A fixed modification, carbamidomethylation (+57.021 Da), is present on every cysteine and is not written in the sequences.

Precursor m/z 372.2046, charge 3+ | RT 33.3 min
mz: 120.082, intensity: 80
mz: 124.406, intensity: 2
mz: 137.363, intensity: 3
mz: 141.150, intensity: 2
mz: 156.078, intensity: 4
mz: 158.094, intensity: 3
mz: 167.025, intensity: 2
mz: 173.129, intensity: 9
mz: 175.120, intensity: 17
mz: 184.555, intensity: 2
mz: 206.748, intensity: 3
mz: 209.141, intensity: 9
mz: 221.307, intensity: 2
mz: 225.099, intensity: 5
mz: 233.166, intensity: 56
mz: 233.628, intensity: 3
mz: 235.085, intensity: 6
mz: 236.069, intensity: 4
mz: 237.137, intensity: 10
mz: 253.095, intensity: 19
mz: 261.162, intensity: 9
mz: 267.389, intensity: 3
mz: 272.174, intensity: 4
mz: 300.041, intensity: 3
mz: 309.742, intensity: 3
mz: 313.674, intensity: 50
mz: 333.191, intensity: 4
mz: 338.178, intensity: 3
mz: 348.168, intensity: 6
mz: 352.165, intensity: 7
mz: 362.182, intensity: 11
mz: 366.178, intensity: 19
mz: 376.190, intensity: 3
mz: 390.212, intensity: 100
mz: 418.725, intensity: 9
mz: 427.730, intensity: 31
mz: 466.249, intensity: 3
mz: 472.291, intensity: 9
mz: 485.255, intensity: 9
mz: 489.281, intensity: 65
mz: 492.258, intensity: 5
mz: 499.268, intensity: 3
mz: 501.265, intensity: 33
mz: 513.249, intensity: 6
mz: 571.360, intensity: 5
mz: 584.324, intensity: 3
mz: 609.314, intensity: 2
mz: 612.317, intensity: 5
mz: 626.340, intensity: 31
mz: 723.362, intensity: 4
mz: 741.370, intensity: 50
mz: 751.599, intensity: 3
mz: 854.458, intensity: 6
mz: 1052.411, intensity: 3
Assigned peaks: [(175.120, "y(1)"), (333.191, "y(3)"), (390.212, "y(4)"), (489.281, "y(5)"), (741.370, "y(7)"), (854.458, "y(8)"), (427.730, "y(8) 2+"), (501.265, "y(9) 2+"), (261.162, "b(2)"), (626.340, "b(5)"), (313.674, "b(5) 2+"), (158.094, "y(1)-NH3"), (609.314, "y(6)-NH3"), (723.362, "y(7)-H2O"), (362.182, "y(7)-H2O 2+"), (418.725, "y(8)-H2O 2+"), (492.258, "y(9)-H2O 2+"), (233.166, "a(2)"), (209.141, "int(HV-CO)"), (225.099, "int(DH-CO)"), (237.137, "int(HV)"), (253.095, "int(DH)"), (352.165, "int(DHV)"), (366.178, "int(LDH)"), (376.190, "int(FLD)"), (513.249, "int(FLDH)"), (120.082, "immonium F")]
Best hit: IFLDHVGGTR (confidence 99%)
Chemical formula: C50H79N15O14 | Error: -1.0 ppm | Share of listed intensity explained: 86% | Cleavages seen: 7 of 9 | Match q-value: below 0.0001 | Organism: Trichoplusia ni | Precursor neutral mass: 1113.592 Da | Order taken from the database: D4-H5, G8-T9

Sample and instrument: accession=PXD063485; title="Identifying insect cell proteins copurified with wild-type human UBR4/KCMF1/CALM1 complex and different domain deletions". Species: Trichoplusia ni. Conditions of this sample: strain: High Five cells; material: purified recombinant human UBR4/KCMF1/CALM1 complex with copurified insect proteins; extract: HisTrap affinity and size-exclusion purification. Cleavage enzyme: trypsin. These are HCD spectra acquired on Orbitrap Exploris 480.